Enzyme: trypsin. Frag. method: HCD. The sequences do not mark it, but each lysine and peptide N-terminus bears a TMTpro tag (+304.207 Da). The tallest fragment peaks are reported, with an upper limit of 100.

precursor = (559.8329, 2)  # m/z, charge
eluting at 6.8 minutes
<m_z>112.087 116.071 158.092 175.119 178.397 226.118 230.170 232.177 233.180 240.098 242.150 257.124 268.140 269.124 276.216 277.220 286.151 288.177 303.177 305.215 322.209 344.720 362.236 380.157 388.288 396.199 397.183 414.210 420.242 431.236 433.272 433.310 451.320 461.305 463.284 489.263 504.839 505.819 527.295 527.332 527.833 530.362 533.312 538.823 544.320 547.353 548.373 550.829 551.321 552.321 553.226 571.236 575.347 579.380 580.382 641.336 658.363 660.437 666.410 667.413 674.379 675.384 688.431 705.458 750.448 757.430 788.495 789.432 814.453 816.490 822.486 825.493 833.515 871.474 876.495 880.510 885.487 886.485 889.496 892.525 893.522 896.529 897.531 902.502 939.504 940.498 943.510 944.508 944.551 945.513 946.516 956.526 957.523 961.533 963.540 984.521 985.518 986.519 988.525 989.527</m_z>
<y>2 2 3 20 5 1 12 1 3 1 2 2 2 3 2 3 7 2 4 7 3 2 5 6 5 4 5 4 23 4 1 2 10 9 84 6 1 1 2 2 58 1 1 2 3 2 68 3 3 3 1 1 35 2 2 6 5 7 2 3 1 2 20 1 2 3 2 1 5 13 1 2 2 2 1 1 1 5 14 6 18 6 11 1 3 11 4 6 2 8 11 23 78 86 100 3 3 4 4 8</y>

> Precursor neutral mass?
With 1.00728 as the proton mass, (m/z − 1.00728) × 2 = 1117.651 Da.

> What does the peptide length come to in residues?
It has 7 residues.

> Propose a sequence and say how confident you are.
GVNIQQR 99%

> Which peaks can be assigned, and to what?
112.087 -> Imm-R-NH3, 158.092 -> y1-NH3, 175.119 -> y1, 286.151 -> y2-NH3, 303.177 -> y2, 305.215 -> tag ion, 362.236 -> b1, 414.210 -> y3-NH3, 431.236 -> y3, 433.310 -> a2, 461.305 -> b2, 527.295 -> y4-NH3, 544.320 -> y4, 547.353 -> a3, 550.829 -> prec-H2O(2+), 551.321 -> prec-NH3(2+), 575.347 -> b3, 641.336 -> y5-NH3, 658.363 -> y5, 660.437 -> a4, 688.431 -> b4, 757.430 -> y6, 788.495 -> a5, 816.490 -> b5, 944.551 -> b6